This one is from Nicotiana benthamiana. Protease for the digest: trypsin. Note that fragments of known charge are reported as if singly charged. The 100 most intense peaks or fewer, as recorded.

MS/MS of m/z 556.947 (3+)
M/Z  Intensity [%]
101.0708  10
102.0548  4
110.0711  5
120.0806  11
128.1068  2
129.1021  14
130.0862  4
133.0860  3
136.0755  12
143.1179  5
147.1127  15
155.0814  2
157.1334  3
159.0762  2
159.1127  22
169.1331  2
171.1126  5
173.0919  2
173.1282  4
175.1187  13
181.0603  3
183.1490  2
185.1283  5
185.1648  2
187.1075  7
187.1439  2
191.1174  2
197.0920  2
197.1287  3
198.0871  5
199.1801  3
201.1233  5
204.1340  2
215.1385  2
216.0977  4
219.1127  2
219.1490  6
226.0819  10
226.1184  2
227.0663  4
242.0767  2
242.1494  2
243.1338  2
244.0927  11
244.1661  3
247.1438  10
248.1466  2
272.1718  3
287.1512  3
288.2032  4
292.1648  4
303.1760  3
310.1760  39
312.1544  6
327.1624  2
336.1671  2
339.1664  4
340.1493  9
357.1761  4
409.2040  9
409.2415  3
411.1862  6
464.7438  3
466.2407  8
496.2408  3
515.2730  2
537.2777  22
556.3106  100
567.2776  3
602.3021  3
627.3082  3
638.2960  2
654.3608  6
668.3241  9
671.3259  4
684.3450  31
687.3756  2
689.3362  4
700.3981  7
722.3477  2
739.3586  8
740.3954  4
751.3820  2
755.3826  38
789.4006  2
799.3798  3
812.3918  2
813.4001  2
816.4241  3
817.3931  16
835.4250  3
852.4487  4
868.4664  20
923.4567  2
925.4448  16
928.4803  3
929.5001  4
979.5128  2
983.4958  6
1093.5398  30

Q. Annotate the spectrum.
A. 147.1127 = y1 +K, 409.2040 = y3 +FD, 496.2408 = y4 +S, 567.2776 = y5 +A, 668.3241 = y6 +T, 739.3586 = y7 +A, 852.4487 = y8 +L, 515.2730 = b4, 602.3021 = b5 +S, 689.3362 = b6 +S, 817.3931 = b7 +Q, 129.1021 = y1-H2O, 130.0862 = y1-NH3, 835.4250 = y8-NH3, 287.1512 = b2-NH3, 671.3259 = b6-H2O, 336.1671 = b6-H2O 2+, 799.3798 = b7-H2O, 983.4958 = b9-H2O, 789.4006 = a7, 101.0708 = immonium Q, 120.0806 = immonium F

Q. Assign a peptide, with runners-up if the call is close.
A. FRPNSSQLATASFDK, almost certain, 99%

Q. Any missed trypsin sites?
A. No.

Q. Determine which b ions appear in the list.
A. b4, b5, b6 and b7.